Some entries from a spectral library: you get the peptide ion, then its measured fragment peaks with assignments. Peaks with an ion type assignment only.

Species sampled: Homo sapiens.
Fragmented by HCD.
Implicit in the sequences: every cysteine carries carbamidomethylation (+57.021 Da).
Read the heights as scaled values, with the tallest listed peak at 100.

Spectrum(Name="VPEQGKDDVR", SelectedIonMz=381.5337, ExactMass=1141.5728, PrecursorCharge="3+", mzs=[274.189, 522.263, 348.511, 689.362, 464.731, 227.104, 199.109, 817.419, 504.245, 473.736, 400.703, 175.120, 800.396, 400.208, 355.163, 946.466, 389.216, 409.215, 513.754, 169.134, 799.409, 412.185, 632.342, 257.162, 416.179, 345.185, 186.125, 197.130, 158.093], intensities=[100, 67, 59, 21, 18, 17, 17, 16, 16, 13, 13, 10, 10, 9, 9, 9, 8, 7, 4, 4, 3, 3, 3, 2, 2, 2, 2, 2, 1], assignment=["y2", "y9²⁺", "y9³⁺", "y6", "y8-H2O²⁺", "PE internal", "PE-CO internal", "y7", "y4", "y8²⁺", "y7-NH3²⁺", "y1", "y7-NH3", "y7-H2O²⁺", "PEQ internal", "y8", "y3", "y7²⁺", "y9-NH3²⁺", "a2", "y7-H2O", "PEQG internal", "y5", "y2-NH3", "GKDD internal", "y6²⁺", "GK internal", "b2", "y1-NH3"])
ID confidence: confident, 99%

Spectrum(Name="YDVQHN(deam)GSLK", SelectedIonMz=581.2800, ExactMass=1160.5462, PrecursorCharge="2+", mzs=[136.076, 279.098, 656.336, 129.102, 519.278, 147.113, 86.097, 442.236, 499.750, 404.250, 130.086, 251.102, 84.081, 767.364, 110.072, 101.072, 784.395, 638.325, 883.467, 998.491, 572.772, 378.166, 384.190, 228.134, 260.196, 572.279, 766.379, 902.370, 328.673, 997.439, 84.045, 615.290, 200.139, 643.283, 383.692], intensities=[100, 86, 69, 69, 66, 60, 51, 47, 39, 38, 37, 37, 35, 35, 29, 28, 22, 21, 20, 20, 15, 15, 15, 15, 13, 12, 12, 12, 11, 11, 10, 9, 9, 9, 7], assignment=["imm(Y)", "b2", "y6", "y1-H2O", "y5", "y1", "imm(L/I)", "y8²⁺", "y9²⁺", "y4", "y1-NH3", "a2", "imm(K-NH3)", "y7-NH3", "imm(H)", "imm(Q)", "y7", "y6-H2O", "y8", "y9", "parent-NH3²⁺", "b3", "y7-NH3²⁺", "VQ internal", "y2", "parent-H2O²⁺", "y7-H2O", "b8", "y6²⁺", "b9-H2O", "imm(Q-NH3)", "a5", "VQ-CO internal", "b5", "y7-H2O²⁺"])
ID confidence: confident, 99%

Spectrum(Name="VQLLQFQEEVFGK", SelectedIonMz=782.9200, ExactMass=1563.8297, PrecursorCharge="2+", mzs=[228.135, 341.219, 1111.537, 983.485, 351.204, 1337.706, 204.135, 120.081, 211.109, 450.270, 836.407, 1094.517, 276.134, 355.234, 129.102], intensities=[100, 38, 30, 26, 22, 13, 12, 10, 9, 8, 8, 8, 7, 6, 5], assignment=["b2", "b3", "y9", "y8", "y3", "y11", "y2", "imm(F)", "b2-NH3", "y4", "y7", "y9-NH3", "QF internal", "QLL internal", "y1-H2O"])
ID confidence: confident, 99%

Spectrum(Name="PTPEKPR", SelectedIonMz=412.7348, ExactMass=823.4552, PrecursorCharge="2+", mzs=[626.363, 313.685, 171.113, 199.108, 400.267, 529.310, 727.413, 364.208, 272.173, 227.102, 355.199, 609.337, 181.097, 403.731, 175.119, 255.145], intensities=[100, 50, 35, 22, 18, 14, 8, 6, 6, 4, 4, 3, 3, 2, 2, 2], assignment=["y5", "y5²⁺", "a2", "b2", "y3", "y4", "y6", "y6²⁺", "y2", "PE internal", "y6-H2O²⁺", "y5-NH3", "b2-H2O", "parent-H2O²⁺", "y1", "y2-NH3"])
ID confidence: confident, 99%

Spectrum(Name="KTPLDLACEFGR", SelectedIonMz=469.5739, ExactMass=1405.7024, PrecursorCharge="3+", mzs=[668.281, 379.208, 508.251, 555.313, 120.081, 739.317, 326.170, 668.397, 175.119, 133.043, 232.140, 439.255, 650.384, 537.300, 157.133, 490.238, 651.254, 290.081, 651.377, 102.055, 739.435, 158.092, 185.129, 427.220, 334.646, 183.149, 711.438, 232.075, 325.640, 721.425, 211.144, 215.115, 262.086, 362.181, 326.134, 640.399], intensities=[100, 55, 48, 46, 34, 34, 33, 27, 26, 22, 17, 16, 14, 14, 12, 12, 11, 9, 8, 8, 8, 7, 7, 7, 6, 6, 6, 5, 5, 5, 5, 4, 3, 3, 3, 2], assignment=["y5", "y3", "y4", "b5", "imm(F)", "y6", "PLD internal", "b6", "y1", "imm(C(cam))", "y2", "PLDL internal", "b6-H2O", "b5-H2O", "LA-CO internal", "y4-H2O", "y5-NH3", "CE internal", "b6-NH3", "imm(E)", "b7", "y1-NH3", "LA internal", "TPLD internal", "y5²⁺", "PL-CO internal", "a7", "AC internal", "y5-H2O²⁺", "b7-H2O", "PL internal", "y2-NH3", "CE-CO internal", "y3-NH3", "y5-NH3²⁺", "a6"])
ID confidence: confident, 99%

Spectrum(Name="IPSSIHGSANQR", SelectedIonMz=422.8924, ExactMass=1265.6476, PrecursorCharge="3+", mzs=[385.194, 632.314, 577.292, 528.766, 769.371, 110.072, 254.115, 272.127, 568.788, 485.248, 575.293, 522.268, 520.261, 519.761, 488.260, 568.284, 882.464, 185.093, 417.222, 175.120, 367.199, 425.215, 441.731, 183.150, 376.185, 211.146], intensities=[100, 98, 89, 61, 52, 22, 20, 16, 14, 14, 13, 12, 11, 11, 9, 9, 5, 4, 4, 4, 4, 3, 3, 3, 3, 2], assignment=["y7²⁺", "y6", "y11²⁺", "y10²⁺", "y7", "imm(H)", "PSS-H2O internal", "PSS internal", "y11-NH3²⁺", "y9²⁺", "y5", "PSSIH internal", "y10-NH3²⁺", "y10-H2O²⁺", "y4", "y11-H2O²⁺", "y8", "PS internal", "y3", "y1", "b4-H2O", "SSIH internal", "y8²⁺", "a2", "y7-H2O²⁺", "b2"])
ID confidence: confident, 99%